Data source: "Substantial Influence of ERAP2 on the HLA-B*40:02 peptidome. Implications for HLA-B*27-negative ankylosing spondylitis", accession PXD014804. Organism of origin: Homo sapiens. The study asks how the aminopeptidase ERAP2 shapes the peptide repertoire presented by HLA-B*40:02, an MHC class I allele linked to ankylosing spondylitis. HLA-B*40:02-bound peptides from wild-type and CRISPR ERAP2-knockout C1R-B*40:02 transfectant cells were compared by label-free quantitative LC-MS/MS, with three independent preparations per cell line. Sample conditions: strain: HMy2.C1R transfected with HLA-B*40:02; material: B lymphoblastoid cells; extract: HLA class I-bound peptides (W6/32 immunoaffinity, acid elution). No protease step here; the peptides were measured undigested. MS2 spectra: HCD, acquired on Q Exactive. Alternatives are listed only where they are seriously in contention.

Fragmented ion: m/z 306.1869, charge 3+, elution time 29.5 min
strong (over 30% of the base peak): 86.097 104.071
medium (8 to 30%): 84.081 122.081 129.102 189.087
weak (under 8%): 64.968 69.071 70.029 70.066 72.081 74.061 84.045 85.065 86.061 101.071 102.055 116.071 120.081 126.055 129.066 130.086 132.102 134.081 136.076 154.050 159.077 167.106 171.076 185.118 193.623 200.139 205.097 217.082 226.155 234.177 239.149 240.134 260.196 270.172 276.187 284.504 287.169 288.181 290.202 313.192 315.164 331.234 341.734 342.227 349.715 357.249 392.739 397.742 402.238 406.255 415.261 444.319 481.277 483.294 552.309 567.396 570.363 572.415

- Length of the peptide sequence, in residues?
  Its length is 8 residues.

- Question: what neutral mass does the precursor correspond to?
  The calculation (m/z − 1.00728) × 3 returns 915.539 Da.

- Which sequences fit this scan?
  SEQKIAKL
How sure: 99%
Runners-up: none found

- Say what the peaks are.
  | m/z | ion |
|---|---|
| 84.045 | Imm-E-H2O |
| 84.081 | Imm-K-NH3 |
| 86.097 | Imm-L/I |
| 101.071 | Imm-Q |
| 102.055 | Imm-E |
| 132.102 | y1+ |
| 189.087 | a2+ |
| 217.082 | b2+ |
| 260.196 | y2+ |
| 331.234 | y3+ |
| 342.227 | y6-NH3++ |
| 406.255 | y7-H2O++ |
| 415.261 | y7++ |
| 444.319 | y4+ |
| 572.415 | y5+ |

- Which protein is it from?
  Lipopolysaccharide-responsive and beige-like anchor protein (LRBA, P50851), residues 1237 to 1244.

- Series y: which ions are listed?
  y1, y2, y3, y4, y5 and y7.